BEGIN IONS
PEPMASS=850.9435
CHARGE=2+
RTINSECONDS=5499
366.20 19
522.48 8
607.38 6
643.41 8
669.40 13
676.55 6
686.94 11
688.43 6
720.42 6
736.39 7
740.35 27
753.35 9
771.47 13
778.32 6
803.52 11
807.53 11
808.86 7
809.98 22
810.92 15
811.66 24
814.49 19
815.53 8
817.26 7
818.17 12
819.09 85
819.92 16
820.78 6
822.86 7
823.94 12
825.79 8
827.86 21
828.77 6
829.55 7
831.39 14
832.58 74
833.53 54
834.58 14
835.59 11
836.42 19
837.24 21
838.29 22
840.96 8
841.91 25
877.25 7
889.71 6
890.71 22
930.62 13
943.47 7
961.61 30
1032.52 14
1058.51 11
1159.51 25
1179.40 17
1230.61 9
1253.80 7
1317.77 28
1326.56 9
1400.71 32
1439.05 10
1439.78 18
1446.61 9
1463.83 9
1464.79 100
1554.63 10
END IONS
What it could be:
- HVFSATQLAAM(ox)FIDK(+6) | secure
Mods: oxidation on M11 and a heavy SILAC label on K15 | Molecular formula: C71[13C]6H119N19O22S | Monoisotopic mass: 1699.8699 Da | Precursor error: +1.5 ppm | Intensity explained: 24% | Organism: Saccharomyces cerevisiae | Observed mass: 1699.872 Da | Order taken from the database: H1-V2, A9-K15
Matched peaks:
366.20  b3-H2O
643.41  b6
753.35  b7-H2O
771.47  b7
817.26  y7
841.91  p-H2O^2
930.62  y8
1058.51  y9
1159.51  y10
1230.61  y11
1317.77  y12
1464.79  y13

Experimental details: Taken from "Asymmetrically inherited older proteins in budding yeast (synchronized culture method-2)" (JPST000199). This sample is of Saccharomyces cerevisiae origin. Experimental condition: run type: fraction series; material: mother cells; time: one synchronized cell cycle from virgin G1 cells; fraction: 12. Protein digestion was performed with trypsin. Measured on LTQ Orbitrap. Fragment m/z values are accurate only to about 0.5.